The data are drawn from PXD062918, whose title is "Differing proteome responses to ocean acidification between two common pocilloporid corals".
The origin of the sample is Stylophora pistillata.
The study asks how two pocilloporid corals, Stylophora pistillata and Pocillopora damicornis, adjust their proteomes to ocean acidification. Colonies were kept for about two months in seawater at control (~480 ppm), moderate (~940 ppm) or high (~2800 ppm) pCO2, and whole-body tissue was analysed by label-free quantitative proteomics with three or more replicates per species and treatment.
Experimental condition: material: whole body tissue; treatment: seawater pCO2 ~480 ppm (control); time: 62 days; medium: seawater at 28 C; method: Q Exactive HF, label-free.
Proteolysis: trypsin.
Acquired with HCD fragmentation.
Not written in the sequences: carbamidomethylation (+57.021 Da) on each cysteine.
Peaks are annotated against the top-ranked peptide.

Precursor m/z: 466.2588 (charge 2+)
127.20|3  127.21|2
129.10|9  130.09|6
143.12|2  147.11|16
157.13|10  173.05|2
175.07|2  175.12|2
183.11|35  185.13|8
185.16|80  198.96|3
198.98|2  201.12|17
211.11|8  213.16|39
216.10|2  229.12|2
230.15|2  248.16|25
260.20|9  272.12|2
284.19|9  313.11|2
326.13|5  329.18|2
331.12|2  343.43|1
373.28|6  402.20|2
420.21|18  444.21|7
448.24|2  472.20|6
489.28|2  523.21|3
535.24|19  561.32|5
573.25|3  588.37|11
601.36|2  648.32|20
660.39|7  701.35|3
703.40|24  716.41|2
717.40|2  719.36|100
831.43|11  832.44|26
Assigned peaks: 147.11 y1 | 248.16 y2 | 420.21 y4 | 535.24 y5 | 648.32 y6 | 719.36 y7 | 832.44 y8 | 213.16 b2 | 284.19 b3 | 129.10 y1-18 | 130.09 y1-17 | 230.15 y2-18 | 402.20 y4-18 | 185.16 a2 | 157.13 LA-28 internal | 173.05 DG internal | 185.13 LA internal | 201.12 LD-28 internal | 229.12 LD internal
Best candidate: VLALDGDTK
Match probability: 0.99
Other candidates: none in contention
Calculated monoisotopic mass: 930.5022 Da
Bond coverage: 7 of 8
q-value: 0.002
Precursor neutral mass: 930.503 Da